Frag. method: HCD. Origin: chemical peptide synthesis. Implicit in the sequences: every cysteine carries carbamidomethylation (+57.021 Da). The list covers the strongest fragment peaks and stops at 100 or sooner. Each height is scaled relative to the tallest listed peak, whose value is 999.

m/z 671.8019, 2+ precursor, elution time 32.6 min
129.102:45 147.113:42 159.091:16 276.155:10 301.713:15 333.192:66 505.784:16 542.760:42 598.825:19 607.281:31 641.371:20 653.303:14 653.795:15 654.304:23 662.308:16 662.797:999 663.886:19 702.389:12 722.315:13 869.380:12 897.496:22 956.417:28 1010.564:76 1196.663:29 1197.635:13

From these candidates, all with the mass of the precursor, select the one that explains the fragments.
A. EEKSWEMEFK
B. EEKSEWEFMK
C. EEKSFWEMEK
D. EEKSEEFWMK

C, which is EEKSFWEMEK.

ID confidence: 0.99
Peak assignments: 147.11 -> y1, 276.16 -> y2, 722.32 -> y5, 869.38 -> y6, 956.42 -> y7, 542.76 -> y8²⁺, 607.28 -> y9²⁺, 129.10 -> y1-H2O, 662.80 -> p-H2O²⁺, 159.09 -> immonium W